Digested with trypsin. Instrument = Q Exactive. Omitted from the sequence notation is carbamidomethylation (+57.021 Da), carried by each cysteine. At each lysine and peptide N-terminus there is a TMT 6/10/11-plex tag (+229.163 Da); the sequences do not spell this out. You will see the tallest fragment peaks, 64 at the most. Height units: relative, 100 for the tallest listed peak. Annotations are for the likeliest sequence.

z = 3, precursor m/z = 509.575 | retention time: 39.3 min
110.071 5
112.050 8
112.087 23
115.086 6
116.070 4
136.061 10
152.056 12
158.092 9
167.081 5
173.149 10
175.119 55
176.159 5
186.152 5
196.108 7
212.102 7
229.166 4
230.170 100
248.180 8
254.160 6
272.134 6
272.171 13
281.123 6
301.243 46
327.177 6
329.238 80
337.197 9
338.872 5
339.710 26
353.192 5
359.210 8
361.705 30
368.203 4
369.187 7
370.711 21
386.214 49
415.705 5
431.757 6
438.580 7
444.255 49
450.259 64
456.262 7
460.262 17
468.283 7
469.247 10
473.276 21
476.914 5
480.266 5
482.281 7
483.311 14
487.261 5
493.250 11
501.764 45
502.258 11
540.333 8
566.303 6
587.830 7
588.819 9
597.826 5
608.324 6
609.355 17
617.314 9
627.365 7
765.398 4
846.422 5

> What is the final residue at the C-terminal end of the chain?
Arginine (R)

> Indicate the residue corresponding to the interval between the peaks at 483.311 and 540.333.
It works out to 57.022, which fits glycine (G) (residue mass 57.021).

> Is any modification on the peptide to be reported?
Yes. To be listed: phosphorylation on S5 and phosphorylation on T8.

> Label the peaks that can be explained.
mz,ion
175.12,y1 +R
386.21,y3 +PN
329.24,b1 +V
483.31,b3 +PG
540.33,b4 +G
158.09,y1-NH3
272.13,y2-NH3
368.20,y3-H2O
369.19,y3-NH3
469.25,y4-H3PO4
361.71,y6-H3PO4++
609.36,b5-H3PO4
431.76,b7-H3PO4++
301.24,a1
476.91,precursor-H3PO4+++
212.10,internal PGG
112.09,imm(R-NH3)
230.17,tag ion

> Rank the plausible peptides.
{"VPGGS[Phospho]PRT[Phospho]PNR": 0.99}

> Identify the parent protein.
Cytoplasmic dynein 1 light intermediate chain 1 (DYNC1LI1, Q9Y6G9), residues 401 to 411.

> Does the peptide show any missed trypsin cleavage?
Cleavage did not occur after R7; the total is 1.

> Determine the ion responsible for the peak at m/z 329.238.
Ion: b1. m/z: 329.238. Corresponds to the first residue (V), charge 1+.

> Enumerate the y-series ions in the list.
y1 and y3.